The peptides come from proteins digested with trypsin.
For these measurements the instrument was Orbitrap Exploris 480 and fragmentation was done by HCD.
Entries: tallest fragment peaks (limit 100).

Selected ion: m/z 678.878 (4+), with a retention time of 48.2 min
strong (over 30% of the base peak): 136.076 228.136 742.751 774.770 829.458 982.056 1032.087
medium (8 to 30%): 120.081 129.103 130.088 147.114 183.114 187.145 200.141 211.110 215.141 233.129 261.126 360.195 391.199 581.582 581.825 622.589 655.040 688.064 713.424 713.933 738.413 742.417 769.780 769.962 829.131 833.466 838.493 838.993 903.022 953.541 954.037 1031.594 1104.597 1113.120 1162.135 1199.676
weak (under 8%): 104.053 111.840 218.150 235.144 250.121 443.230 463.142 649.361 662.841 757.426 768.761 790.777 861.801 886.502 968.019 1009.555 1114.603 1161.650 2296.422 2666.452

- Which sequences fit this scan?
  {"LNYPYVGTEHLLLGLIREGEGVAAK": 0.99}

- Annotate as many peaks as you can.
  m/z 129.103: y1-H2O
m/z 130.088: y1-NH3
m/z 136.076: imm Y
m/z 147.114: y1
m/z 200.141: a2
m/z 211.110: b2-NH3
m/z 218.150: y2
m/z 228.136: b2
m/z 233.129: internal YP-CO
m/z 261.126: internal YP
m/z 360.195: internal PYV
m/z 391.199: b3
m/z 655.040: y19^3
m/z 688.064: y20^3
m/z 713.424: y14^2
m/z 742.417: y21^3
m/z 742.751: y21^3 13C
m/z 769.962: y15^2
m/z 774.770: y22^3
m/z 829.131: y23^3
m/z 829.458: y23^3 13C
m/z 833.466: b15-H2O^2
m/z 838.493: y16^2
m/z 838.993: y16^2 13C
m/z 903.022: y17^2
m/z 953.541: y18^2
m/z 954.037: y18^2 13C
m/z 982.056: y19^2
m/z 1031.594: y20^2
m/z 1032.087: y20^2 13C
m/z 1104.597: y21-NH3^2
m/z 1113.120: y21^2
m/z 1161.650: y22^2
m/z 1199.676: y12

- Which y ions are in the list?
  y1, y2, y12, y14, y15, y16, y17, y18, y19, y20, y21, y22 and y23.

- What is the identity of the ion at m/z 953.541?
  What appears at m/z 953.541 is y18^2, namely the last 18 residues (TEHLLLGLIREGEGVAAK), charge 2+.